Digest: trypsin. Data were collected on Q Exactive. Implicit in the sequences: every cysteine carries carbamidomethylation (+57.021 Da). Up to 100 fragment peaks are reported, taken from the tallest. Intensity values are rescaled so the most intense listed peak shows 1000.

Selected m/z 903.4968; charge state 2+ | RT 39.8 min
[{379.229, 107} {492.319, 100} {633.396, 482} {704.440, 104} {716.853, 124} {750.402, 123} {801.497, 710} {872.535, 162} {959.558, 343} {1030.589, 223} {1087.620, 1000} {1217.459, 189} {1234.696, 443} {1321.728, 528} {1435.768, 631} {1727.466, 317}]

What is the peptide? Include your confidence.
SIGINSFGASAPAPLLYK
Probability correct: 0.99
Alternative assignments: none found

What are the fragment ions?
int. PAPLL = 492.319 | y5+ = 633.396 | y6+ = 704.440 | y7+ = 801.497 | y8+ = 872.535 | y9+ = 959.558 | y10+ = 1030.589 | y11+ = 1087.620 | y12+ = 1234.696 | y13+ = 1321.728 | y14+ = 1435.768